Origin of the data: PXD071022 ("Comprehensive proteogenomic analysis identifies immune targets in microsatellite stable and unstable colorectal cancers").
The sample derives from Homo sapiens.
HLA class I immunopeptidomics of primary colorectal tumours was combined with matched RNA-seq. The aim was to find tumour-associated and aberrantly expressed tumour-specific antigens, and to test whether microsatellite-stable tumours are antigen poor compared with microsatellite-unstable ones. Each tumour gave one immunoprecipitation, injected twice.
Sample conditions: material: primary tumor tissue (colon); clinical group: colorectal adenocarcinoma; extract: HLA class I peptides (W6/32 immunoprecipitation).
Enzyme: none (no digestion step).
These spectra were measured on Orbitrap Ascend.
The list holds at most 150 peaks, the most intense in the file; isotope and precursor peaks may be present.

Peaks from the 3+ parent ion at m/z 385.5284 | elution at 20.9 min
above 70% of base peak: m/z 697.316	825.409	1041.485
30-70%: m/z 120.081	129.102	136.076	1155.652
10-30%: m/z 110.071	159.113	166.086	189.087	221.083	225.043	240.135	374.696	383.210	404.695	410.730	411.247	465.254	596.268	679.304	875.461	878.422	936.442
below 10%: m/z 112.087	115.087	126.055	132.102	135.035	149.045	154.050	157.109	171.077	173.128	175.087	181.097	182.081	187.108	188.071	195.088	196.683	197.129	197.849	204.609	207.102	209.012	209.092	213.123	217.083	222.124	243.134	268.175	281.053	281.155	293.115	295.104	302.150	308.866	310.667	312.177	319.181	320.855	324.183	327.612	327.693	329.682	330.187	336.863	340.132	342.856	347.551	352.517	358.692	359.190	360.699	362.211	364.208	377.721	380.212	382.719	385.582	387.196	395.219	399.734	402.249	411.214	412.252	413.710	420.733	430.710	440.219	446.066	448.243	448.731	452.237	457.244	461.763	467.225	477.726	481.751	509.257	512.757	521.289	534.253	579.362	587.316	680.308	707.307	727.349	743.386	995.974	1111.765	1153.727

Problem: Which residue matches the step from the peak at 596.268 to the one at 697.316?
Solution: Observed difference: 101.048. Matching residue: threonine (T). Residue mass: 101.048.

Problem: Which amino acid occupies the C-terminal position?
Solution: Y, that is, tyrosine.

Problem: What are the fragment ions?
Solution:
ion	m/z
immonium R-NH3	112.087
immonium Y	136.076
a2	173.128
y1	182.081
y2-H2O	293.115
int. EKT	359.190
int. TER	387.196
y6-NH3^2+	404.695
y3	467.225
y7^2+	477.726
y4	596.268
y5-H2O	679.304
y5-H2O M+1	680.308
y5	697.316
y6	825.409
y7-H2O	936.442
y8	1041.485

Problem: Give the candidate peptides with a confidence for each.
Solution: ISEKTEREY
Confidence: 99%

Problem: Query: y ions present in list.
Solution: y1, y3, y4, y5, y6, y7 and y8.

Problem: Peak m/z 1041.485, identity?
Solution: That peak, m/z 1041.485, is y8: the last 8 residues (SEKTEREY), charge 1+.

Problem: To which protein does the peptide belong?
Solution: Vacuolar protein sorting-associated protein 41 homolog (VPS41, P49754), residues 290 to 298.